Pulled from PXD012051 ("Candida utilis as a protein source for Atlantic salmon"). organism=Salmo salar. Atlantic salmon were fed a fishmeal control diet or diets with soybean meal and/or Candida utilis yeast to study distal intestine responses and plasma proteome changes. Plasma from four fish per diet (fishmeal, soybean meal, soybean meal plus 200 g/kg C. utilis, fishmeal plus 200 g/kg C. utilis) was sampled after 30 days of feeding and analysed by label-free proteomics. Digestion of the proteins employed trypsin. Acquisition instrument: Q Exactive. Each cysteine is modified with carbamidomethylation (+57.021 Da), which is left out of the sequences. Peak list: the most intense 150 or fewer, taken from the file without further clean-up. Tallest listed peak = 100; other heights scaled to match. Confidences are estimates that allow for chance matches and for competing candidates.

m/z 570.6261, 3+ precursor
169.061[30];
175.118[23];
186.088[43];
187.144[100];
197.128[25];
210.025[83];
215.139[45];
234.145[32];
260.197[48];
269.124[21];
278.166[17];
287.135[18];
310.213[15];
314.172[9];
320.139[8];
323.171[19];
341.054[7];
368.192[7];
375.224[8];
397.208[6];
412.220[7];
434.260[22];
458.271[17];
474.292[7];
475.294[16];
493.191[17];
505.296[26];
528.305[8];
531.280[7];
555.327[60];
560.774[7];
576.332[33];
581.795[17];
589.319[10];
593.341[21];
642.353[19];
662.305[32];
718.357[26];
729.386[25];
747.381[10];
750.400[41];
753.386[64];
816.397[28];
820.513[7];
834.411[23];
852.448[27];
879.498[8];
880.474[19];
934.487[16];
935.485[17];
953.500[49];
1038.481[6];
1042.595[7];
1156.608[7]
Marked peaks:
mz,ion
175.118,y(1)
278.166,y(5) 2+
458.271,y(4)
555.327,y(5)
642.353,y(6)
729.386,y(7)
747.381,b(7)
816.397,b(8)-H2O
834.411,b(8)
Suggested sequence: FRDIASGSFSSPSPVR
Probability correct: 0.90
PTMs: none; Matched intensity: 18%; Measured neutral mass: 1708.856 Da
Probably co-isolated: GQTVYDVDLK [z=2] - b(2) 186.088, y(2) 260.197, b(3) 287.135, y(3) 375.224, y(4) 474.292, y(5) 589.319